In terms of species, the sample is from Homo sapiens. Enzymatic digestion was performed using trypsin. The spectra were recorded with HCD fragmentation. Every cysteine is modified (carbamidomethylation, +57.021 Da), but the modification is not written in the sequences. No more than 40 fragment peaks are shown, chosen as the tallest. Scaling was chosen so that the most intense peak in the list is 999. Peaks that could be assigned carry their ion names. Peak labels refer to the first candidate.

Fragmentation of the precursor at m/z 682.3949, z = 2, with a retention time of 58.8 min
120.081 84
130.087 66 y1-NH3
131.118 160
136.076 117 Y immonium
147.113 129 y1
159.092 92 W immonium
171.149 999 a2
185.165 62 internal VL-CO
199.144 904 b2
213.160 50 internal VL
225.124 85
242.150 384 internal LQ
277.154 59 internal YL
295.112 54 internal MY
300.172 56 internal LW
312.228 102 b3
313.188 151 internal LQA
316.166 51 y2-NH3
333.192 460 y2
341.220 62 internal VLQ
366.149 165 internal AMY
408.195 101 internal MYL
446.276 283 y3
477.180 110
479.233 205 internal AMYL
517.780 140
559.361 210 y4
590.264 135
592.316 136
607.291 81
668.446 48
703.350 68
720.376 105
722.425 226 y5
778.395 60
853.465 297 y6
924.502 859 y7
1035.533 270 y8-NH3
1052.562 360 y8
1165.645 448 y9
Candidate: VVLQAMYLLWK - 0.99
PTMs: none
Formula: C67H106N14O14S
Precursor error: +1.4 ppm
Intensity explained: 86%
From protein: Chitobiosyldiphosphodolichol beta-mannosyltransferase (ALG1, Q9BT22)
Position in protein: 107-117
Precursor neutral mass: 1362.775 Da
Residues whose order the peaks leave open: none